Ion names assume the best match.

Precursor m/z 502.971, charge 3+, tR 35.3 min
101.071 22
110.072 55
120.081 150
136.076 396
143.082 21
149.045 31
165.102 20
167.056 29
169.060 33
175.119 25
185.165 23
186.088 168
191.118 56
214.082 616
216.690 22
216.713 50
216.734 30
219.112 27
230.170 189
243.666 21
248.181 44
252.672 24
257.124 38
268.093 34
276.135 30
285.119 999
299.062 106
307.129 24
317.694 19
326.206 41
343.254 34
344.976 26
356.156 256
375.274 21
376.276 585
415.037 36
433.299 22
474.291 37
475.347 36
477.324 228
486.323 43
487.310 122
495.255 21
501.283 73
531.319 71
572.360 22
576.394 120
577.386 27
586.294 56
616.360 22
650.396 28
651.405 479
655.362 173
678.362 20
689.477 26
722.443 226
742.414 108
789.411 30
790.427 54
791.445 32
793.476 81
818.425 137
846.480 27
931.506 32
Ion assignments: 376.276 is y1; 477.324 is y2; 576.394 is y3; 689.477 is y4; 501.283 is b3; 655.362 is b5; 818.425 is b6; 931.506 is b7; 790.427 is a6; 136.076 is Y immonium; 230.170 is tag ion
Best hit: [TMT6plex]-AAEPGYLVTK[TMT6plex], 99%
Molecular formula: C64[13C]8H117N13[15N]2O19 | Calculated monoisotopic mass: 1505.8859 Da | Share of listed intensity explained: 30% | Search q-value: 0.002 | Order taken from the database: A1-E3, P4-G5

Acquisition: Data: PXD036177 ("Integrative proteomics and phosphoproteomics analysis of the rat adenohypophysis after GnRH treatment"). Taxon: Rattus norvegicus. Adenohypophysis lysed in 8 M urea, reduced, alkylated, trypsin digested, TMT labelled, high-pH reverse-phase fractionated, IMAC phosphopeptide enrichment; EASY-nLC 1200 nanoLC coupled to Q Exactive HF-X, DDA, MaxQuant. Conditions of this sample: material: adenohypophysis; multiplexed conditions: negative control and GnRH (gonadorelin) treated. Protease used: trypsin. Fragmentation used: HCD.